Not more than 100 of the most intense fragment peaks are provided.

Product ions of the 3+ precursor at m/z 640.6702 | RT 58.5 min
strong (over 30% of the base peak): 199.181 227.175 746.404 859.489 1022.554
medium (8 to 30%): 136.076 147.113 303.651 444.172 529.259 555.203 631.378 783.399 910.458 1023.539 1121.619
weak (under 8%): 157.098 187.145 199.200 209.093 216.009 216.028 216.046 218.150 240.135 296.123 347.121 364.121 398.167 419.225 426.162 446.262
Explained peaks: y(1) +K 147.113, y(2) +A 218.150, y(4) +DI 446.262, y(6) +GK 631.378, y(7) +N[Deamidated] 746.404, y(8) +I 859.489, y(9) +Y 1022.554, y(10) +V 1121.619, b(2) +LI 227.175, a(2) 199.181, SSGD internal 347.121, PSSGD internal 444.172, Imm-Y 136.076
Putative peptide: LIEPSSGDVYIN[Deamidated]GKDIAK
Estimated confidence: 0.99
Lower-ranked matches: n/a
Modified residues: deamidation on N12
Calculated monoisotopic mass: 1918.9888 Da
Mass error: -0.0 ppm
Backbone bonds with an ion: 9 of 17
From protein: Quaternary amine transport ATP-binding protein (IGS65_002935, A0AAX1K3U8)
Protein positions: 76-93
Organism: Streptococcus mutans
Neutral mass: 1918.989 Da

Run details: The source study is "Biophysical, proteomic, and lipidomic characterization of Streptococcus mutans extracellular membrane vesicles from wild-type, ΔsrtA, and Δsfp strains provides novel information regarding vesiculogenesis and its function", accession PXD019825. Source organism: Streptococcus mutans serotype C. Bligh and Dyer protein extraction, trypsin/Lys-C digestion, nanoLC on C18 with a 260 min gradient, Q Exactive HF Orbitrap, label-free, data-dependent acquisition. Sample details: material: cytoplasmic membrane; medium: Terleckyj defined medium; genotype: sfp deletion. The digest was prepared with trypsin. Data were collected on Q Exactive HF.